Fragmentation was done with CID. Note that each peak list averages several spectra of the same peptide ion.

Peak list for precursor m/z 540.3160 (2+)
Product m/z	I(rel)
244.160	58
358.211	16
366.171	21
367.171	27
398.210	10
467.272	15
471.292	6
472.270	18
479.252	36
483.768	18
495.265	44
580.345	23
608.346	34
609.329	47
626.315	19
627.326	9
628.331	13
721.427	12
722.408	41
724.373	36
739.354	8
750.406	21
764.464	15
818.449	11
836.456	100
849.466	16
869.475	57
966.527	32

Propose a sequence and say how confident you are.
LPFLHLDPK [99%]

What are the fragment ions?
244.16 y2, 358.21 b3, 366.17 internal-HLD, 398.21 internal-FLH, 471.29 b4, 472.27 y4, 479.25 internal-LHLD, 483.77 y8^2, 495.27 internal-PFLH, 580.35 a5, 608.35 b5, 609.33 y5, 721.43 b6, 722.41 y6, 818.45 b7-H2O, 836.46 b7, 869.48 y7, 966.53 y8

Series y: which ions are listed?
y2, y4, y5, y6, y7 and y8.

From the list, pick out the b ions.
b3, b4, b5, b6 and b7.

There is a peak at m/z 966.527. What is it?
Ion y8 is the peak at m/z 966.527: the last 8 residues (PFLHLDPK), charge 1+.